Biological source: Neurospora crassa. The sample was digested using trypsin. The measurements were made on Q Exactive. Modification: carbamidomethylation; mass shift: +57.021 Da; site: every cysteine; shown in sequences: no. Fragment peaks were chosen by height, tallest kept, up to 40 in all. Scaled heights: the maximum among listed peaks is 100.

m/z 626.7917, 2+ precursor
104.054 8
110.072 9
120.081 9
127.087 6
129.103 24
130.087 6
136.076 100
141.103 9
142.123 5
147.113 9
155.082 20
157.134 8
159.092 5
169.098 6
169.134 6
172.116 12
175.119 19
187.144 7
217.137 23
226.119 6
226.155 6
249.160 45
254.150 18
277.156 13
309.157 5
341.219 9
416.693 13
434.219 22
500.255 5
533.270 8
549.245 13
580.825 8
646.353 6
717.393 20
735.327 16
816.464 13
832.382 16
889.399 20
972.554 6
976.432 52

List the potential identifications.
LYSGPWDCVR
Certainty: almost certain

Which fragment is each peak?
- 127.087: int GP-CO
- 136.076: imm Y
- 155.082: int GP
- 159.092: imm W
- 175.119: y1
- 249.160: a2
- 277.156: b2
- 416.693: y6++
- 434.219: y3
- 500.255: b5-H2O
- 549.245: y4
- 735.327: y5
- 832.382: y6
- 889.399: y7
- 976.432: y8

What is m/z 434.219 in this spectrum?
The ion at m/z 434.219 is y3, corresponding to the last 3 residues (CVR), charge 1+.

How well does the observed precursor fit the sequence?
Theoretical m/z = 626.7926, thus error = -1.4 ppm.

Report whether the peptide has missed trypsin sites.
No.